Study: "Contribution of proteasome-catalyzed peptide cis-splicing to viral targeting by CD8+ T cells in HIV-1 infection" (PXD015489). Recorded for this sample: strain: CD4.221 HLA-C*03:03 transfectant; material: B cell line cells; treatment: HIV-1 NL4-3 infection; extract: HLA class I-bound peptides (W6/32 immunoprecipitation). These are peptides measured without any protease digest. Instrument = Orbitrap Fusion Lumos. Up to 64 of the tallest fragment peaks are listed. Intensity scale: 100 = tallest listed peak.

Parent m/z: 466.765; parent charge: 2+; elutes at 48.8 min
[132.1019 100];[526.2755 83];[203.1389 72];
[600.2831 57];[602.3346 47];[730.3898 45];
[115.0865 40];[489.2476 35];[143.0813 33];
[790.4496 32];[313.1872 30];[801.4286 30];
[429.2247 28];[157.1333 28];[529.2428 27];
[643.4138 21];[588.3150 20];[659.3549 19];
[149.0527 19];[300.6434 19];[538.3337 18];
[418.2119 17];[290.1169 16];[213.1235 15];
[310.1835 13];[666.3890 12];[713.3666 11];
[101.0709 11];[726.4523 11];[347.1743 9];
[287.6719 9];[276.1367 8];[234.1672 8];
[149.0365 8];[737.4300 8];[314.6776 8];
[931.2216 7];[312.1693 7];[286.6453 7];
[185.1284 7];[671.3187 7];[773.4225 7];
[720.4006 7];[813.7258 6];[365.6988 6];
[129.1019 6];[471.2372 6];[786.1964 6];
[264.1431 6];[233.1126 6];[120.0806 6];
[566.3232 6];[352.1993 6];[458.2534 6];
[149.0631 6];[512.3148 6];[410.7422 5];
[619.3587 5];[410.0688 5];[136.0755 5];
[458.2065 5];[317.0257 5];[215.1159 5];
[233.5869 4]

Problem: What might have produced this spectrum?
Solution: AAM[Oxidation]KALQAL, 0.99

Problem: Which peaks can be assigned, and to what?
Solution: [(132.1019, "y1"), (203.1389, "y2"), (643.4138, "y6"), (790.4496, "y7"), (143.0813, "b2"), (290.1169, "b3"), (418.2119, "b4"), (489.2476, "b5"), (602.3346, "b6"), (730.3898, "b7"), (365.6988, "b7++"), (801.4286, "b8"), (185.1284, "y2-H2O"), (313.1872, "y3-H2O"), (726.4523, "y7-CH4SO"), (773.4225, "y7-NH3"), (471.2372, "b5-H2O"), (538.3337, "b6-CH4SO"), (666.3890, "b7-CH4SO"), (713.3666, "b7-NH3"), (737.4300, "b8-CH4SO"), (115.0865, "a2"), (458.2534, "prec-NH3++"), (276.1367, "M[Oxidation]K internal"), (347.1743, "AM[Oxidation]K internal"), (101.0709, "imm Q")]

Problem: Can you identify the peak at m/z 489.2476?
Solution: The peak at m/z 489.2476 is assigned to b5, which represents the first 5 residues (AAMKA), charge 1+.